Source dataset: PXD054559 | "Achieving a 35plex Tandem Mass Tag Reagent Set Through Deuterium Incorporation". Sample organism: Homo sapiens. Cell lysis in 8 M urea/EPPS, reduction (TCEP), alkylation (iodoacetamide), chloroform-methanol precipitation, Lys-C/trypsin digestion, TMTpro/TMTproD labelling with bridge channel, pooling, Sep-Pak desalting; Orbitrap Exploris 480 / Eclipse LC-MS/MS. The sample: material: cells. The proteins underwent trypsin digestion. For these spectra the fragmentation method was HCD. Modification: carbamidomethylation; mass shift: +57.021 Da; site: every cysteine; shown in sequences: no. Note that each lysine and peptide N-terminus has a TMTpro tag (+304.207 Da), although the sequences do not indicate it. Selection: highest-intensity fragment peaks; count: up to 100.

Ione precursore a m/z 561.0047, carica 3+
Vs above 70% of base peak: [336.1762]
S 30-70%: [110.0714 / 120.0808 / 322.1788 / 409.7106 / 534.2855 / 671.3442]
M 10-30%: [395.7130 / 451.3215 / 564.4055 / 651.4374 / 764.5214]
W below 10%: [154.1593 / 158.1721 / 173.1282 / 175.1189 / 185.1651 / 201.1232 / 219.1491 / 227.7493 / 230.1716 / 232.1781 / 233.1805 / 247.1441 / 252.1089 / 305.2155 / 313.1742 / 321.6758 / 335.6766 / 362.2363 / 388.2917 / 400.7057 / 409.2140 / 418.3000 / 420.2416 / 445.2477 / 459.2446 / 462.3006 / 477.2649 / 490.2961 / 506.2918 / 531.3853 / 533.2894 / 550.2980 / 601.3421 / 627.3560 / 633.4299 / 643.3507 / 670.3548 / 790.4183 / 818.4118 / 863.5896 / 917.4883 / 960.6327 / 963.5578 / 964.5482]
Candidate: N[+0.9840]GGHFVISIK
Confidence in the match: 99%
Other contenders: none close
Mods: deamidation on N1
Monoisotopic mass: 1679.9856 Da
Share of listed intensity explained: 76%
Bonds covered: 9 of 9
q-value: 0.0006
What each peak is: 110.0714 (Imm-H), 120.0808 (Imm-F), 173.1282 (int IS-CO), 201.1232 (int IS), 219.1491 (int FV-CO), 247.1441 (int FV), 252.1089 (int GGH), 305.2155 (tag ion), 336.1762 (b4^2+), 400.7057 (b5-H2O^2+), 409.7106 (b5^2+), 420.2416 (b1), 451.3215 (y1), 459.2446 (b6^2+), 477.2649 (b2), 506.2918 (a3), 534.2855 (b3), 550.2980 (b8-H2O^2+), 564.4055 (y2), 633.4299 (y3-H2O), 643.3507 (a4), 651.4374 (y3), 671.3442 (b4), 764.5214 (y4), 790.4183 (a5), 818.4118 (b5), 863.5896 (y5), 917.4883 (b6)